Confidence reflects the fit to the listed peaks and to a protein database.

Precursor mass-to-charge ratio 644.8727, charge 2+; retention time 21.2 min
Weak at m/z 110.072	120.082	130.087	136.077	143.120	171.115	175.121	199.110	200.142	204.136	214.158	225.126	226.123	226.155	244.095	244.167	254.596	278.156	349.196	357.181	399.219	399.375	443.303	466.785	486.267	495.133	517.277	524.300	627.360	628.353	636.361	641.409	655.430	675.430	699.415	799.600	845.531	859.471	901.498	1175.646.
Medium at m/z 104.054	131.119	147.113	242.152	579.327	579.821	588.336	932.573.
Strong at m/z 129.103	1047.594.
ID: IQDSGLKVVAMK
Chance of being right: 0.99
Mods: none
Formula: C56H101N15O17S
Intensity explained: 69%
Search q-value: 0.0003
Protein match: Nucleoside diphosphate kinase (ndk, A0A4V0YQQ5)
Position in protein: 25-36
Neutral mass: 1287.731 Da
Peak labels:
147.113	y1+
278.156	y2+
349.196	y3+
675.430	y6+
845.531	y8+
932.573	y9+
466.785	y9++
1047.594	y10+
524.300	y10++
1175.646	y11+
588.336	y11++
242.152	b2+
357.181	b3+
129.103	y1-H2O+
130.087	y1-NH3+
579.327	y11-H2O++
579.821	y11-NH3++
225.126	b2-NH3+
214.158	a2+
636.361	p-NH3++
143.120	int(GL-CO)
171.115	int(GL)
244.095	int(QD)
104.054	Imm-M

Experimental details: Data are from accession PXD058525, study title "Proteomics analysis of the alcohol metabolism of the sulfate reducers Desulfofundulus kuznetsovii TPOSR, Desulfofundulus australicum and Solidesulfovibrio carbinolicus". The sample: material: cells; genotype: wild type; treatment: electron donor: ethanol; dose: 20 mM; medium: sulfate basal medium with cobalt and vitamin B12; time: mid-exponential phase. Digestion enzyme: trypsin. Spectra were recorded on Orbitrap Exploris 480 using HCD fragmentation.